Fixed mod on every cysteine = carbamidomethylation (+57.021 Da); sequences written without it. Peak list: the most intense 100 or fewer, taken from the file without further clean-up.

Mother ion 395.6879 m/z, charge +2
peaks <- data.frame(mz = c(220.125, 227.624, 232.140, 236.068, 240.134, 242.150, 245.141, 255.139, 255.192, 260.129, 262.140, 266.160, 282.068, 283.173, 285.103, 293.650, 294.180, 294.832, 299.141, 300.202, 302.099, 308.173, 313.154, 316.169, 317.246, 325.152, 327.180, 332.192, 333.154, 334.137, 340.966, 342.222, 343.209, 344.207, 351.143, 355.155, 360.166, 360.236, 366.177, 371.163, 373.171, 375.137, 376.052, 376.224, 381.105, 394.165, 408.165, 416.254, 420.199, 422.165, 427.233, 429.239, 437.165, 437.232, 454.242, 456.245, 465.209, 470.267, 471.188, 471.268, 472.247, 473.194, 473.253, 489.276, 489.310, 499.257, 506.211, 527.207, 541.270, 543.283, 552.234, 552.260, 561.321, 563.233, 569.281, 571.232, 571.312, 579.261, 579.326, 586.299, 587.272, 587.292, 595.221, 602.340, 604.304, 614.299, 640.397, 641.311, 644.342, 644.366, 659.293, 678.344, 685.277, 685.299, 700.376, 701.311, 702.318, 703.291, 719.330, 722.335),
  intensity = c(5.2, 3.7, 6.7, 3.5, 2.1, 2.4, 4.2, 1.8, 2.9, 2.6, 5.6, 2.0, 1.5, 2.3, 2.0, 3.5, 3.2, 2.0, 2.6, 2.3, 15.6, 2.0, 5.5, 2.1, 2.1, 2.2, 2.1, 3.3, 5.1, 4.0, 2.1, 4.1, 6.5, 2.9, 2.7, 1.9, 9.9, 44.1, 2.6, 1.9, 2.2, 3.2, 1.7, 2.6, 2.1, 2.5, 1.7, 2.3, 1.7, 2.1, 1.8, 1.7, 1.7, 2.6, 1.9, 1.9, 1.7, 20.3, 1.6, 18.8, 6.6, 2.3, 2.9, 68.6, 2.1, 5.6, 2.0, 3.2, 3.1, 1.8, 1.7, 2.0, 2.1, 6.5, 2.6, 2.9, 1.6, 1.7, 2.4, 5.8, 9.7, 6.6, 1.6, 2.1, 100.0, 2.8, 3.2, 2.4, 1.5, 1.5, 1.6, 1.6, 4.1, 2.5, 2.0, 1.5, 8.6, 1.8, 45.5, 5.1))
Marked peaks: 232.140: y2 +GR; 360.236: y3 +K; 489.276: y4 +E; 245.141: y4^2; 604.304: y5 +D; 719.330: y6 +D; 360.166: y6^2; 302.099: b3 +ADD; 342.222: y3-H2O; 343.209: y3-NH3; 471.268: y4-H2O; 472.247: y4-NH3; 586.299: y5-H2O; 587.272: y5-NH3; 293.650: y5-H2O^2; 701.311: y6-H2O; 373.171: int. DEK; 473.253: y4-NH3 isotope
Proposed sequence: ADDEKGR
Reliability: near certain
Precursor error: -0.6 ppm; Explained intensity: 60%; Protein's organism: Caulobacter vibrioides; Peptide ends: one end was not made by the enzyme

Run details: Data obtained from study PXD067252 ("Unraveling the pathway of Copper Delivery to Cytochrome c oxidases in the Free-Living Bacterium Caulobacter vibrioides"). Sample origin: Caulobacter vibrioides NA1000. Sample conditions: strain: NA1000; material: whole cells. For digestion, trypsin was used. Instrument of acquisition: timsTOF Pro.